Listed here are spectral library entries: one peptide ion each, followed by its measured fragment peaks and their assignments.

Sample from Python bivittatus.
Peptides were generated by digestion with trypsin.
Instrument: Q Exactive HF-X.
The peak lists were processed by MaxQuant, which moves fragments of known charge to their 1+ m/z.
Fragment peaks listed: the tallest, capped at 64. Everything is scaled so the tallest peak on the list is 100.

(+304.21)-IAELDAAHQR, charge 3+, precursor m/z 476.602
1593.925 <14>
1583.889 <20>
1271.818 <8>
1010.501 <9> (y9)
952.583 <51>
939.464 <6> (y8)
934.573 <22>
917.526 <6> (b6)
846.490 <20> (b5)
810.422 <14> (y7)
796.462 <10>
794.456 <9>
793.450 <6>
791.447 <17>
791.268 <8>
781.316 <11>
731.462 <8> (b4)
697.338 <58> (y6)
677.223 <10>
618.379 <100> (b3)
590.383 <14> (a3)
583.369 <5>
582.311 <69> (y5)
566.217 <5>
538.353 <55>
529.187 <21>
511.274 <38> (y4)
489.336 <74> (b2)
452.284 <5>
451.320 <47>
442.273 <6>
440.237 <36> (y3)
433.274 <7>
423.210 <9> (y3-17)
418.299 <70> (b1)
402.213 <6>
400.145 <10>
390.304 <18> (a1)
388.288 <11>
352.198 <6>
349.173 <5> (y6^2+)
323.225 <38>
305.214 <39> (tag ion)
303.178 <23> (y2)
288.203 <6>
286.151 <9> (y2-17)
266.125 <7> (internal HQ)
256.140 <11> (y4^2+)
253.075 <34>
233.180 <9>
230.170 <20>
229.118 <12> (internal LD)
220.622 <22> (y3^2+)
210.075 <8>
209.103 <8> (internal AH)
201.087 <9> (internal AE)
195.655 <6>
175.119 <50> (y1)
158.092 <8> (y1-17)
136.076 <9>
120.081 <23>
115.087 <6>
112.087 <7> (Imm-R-17)
110.072 <78> (Imm-H)
Chance of being right: 99%

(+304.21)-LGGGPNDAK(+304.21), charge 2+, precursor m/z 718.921
1998.040 <4>
1436.833 <100> (p)
1436.734 <17>
1430.741 <1>
1419.812 <4>
1372.771 <3>
1280.710 <77>
1280.608 <18>
1275.696 <47>
1275.591 <10>
1264.692 <4>
1263.704 <3>
1261.688 <3>
1258.676 <7>
1258.573 <2>
1207.668 <6>
1204.660 <4>
1132.629 <7>
1052.552 <2>
1043.521 <2>
1019.544 <23> (y8)
1004.536 <3>
986.523 <6> (b8)
962.523 <6> (y7)
915.486 <28> (b7)
905.502 <7> (y6)
864.426 <3>
862.417 <2>
859.406 <3>
848.479 <10> (y5)
834.501 <12>
800.457 <5> (b6)
760.364 <1>
755.350 <2>
709.916 <3> (p-18^2+)
676.364 <2>
637.385 <5> (y3)
609.388 <2>
606.306 <1>
603.379 <8>
589.363 <9> (b4)
575.385 <2>
532.342 <8> (b3)
522.357 <31> (y2)
508.342 <2>
490.295 <7>
475.320 <7> (b2)
462.299 <1>
451.320 <18> (y1)
419.258 <2>
418.299 <27> (b1)
390.304 <12> (a1)
388.288 <4>
323.225 <3>
305.214 <18> (tag ion)
248.194 <1>
233.180 <9>
232.177 <4>
230.170 <20>
179.170 <3>
176.160 <1>
175.119 <7>
173.150 <2>
110.072 <2>
Chance of being right: 99%

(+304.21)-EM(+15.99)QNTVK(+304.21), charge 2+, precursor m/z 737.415
1473.821 <46> (p)
1458.798 <4>
1409.824 <100>
1392.796 <6>
1324.774 <7>
1317.702 <31>
1312.683 <9>
1300.680 <4>
1254.705 <74>
1249.688 <17>
1244.662 <1>
1236.684 <11>
1232.658 <3>
1180.661 <6>
1177.657 <1>
1105.615 <3>
1040.573 <2> (y6)
1023.509 <5> (b6)
1005.497 <1> (b6-18)
976.577 <7> (y6-64)
959.511 <6> (b6-64)
941.499 <1>
931.510 <1>
924.440 <3> (b5)
893.536 <1> (y5)
876.513 <1> (y5-17)
875.523 <1> (y5-18)
860.444 <5> (b5-64)
832.448 <1>
823.395 <3> (b4)
765.480 <5> (y4)
759.396 <2> (b4-64)
728.902 <2> (p-17^2+)
709.349 <1> (b3)
696.410 <2>
693.419 <1>
673.326 <6>
669.899 <2>
662.398 <5>
651.435 <5> (y3)
645.355 <3> (b3-64)
617.358 <1>
591.344 <1>
581.293 <2> (b2)
550.388 <8> (y2)
517.294 <2> (b2-64)
451.320 <19> (y1)
434.257 <12> (b1)
406.263 <5> (a1)
388.288 <1>
323.225 <4>
305.214 <5> (tag ion)
300.462 <1>
276.217 <2>
248.194 <1>
233.180 <3>
232.177 <2>
230.170 <12>
209.418 <2>
209.410 <5>
175.119 <2>
110.072 <2>
Chance of being right: 99%

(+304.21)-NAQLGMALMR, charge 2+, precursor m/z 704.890
1451.863 <1>
1408.771 <43> (p)
1391.745 <3>
1280.644 <8>
1252.650 <100>
1248.635 <15>
1235.625 <14>
1230.609 <1>
1218.597 <1>
1179.608 <5>
1104.558 <2>
1103.620 <2> (b8)
1087.540 <1>
990.529 <8> (b7)
919.494 <4> (b6)
791.428 <2> (y7)
788.458 <11> (b5)
731.436 <3> (b4)
678.342 <3> (y6)
618.353 <4> (b3)
490.294 <1> (b2)
419.259 <3> (b1)
402.217 <1> (y3-17)
323.225 <1>
305.214 <1> (tag ion)
289.133 <3> (y2-17)
230.170 <3>
175.119 <9> (y1)
174.070 <1>
158.092 <1> (y1-17)
110.072 <2>
Chance of being right: 99%